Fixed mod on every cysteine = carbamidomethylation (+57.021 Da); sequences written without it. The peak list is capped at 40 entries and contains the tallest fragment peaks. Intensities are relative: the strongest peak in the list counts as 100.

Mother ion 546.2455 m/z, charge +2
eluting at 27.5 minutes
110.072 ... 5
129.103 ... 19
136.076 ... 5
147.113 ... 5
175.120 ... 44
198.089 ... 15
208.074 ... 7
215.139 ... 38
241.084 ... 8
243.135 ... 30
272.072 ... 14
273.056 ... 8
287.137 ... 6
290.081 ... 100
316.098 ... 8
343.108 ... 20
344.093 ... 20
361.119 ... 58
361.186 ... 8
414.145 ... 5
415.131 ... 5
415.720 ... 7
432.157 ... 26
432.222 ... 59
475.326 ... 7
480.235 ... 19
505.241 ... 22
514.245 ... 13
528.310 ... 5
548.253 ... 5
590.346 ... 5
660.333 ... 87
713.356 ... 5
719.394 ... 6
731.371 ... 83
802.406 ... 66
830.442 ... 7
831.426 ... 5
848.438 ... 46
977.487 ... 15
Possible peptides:
* [Carbamyl]-N[Deamidated]MAALDAADR (0.99)
Mods: carbamylation on the N-terminus and deamidation on N1
Chemical formula: C42H70N14O18S
Calculated monoisotopic mass: 1090.4713 Da
Matched intensity: 66%
Backbone bonds with an ion: 6 of 9
Source protein: CDP-diacylglycerol--inositol 3-phosphatidyltransferase (CDIPT, O14735)
Residues: 200-209
Neutral mass: 1090.476 Da
Order not shown by the fragments: N1-M2, L5-D6, A8-D9
Peak annotations:
mz,ion
290.081,b2
660.333,y6
731.371,y7
802.406,y8
432.222,y4
361.119,b3
175.120,y1
432.157,b4
343.108,b3-H2O
344.093,b3-NH3
272.072,b2-H2O
361.186,y3
273.056,b2-NH3
414.145,b4-H2O
713.356,y7-H2O
415.131,b4-NH3

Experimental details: The sample comes from Homo sapiens. The proteins underwent trypsin digestion. Ions fragmented via HCD.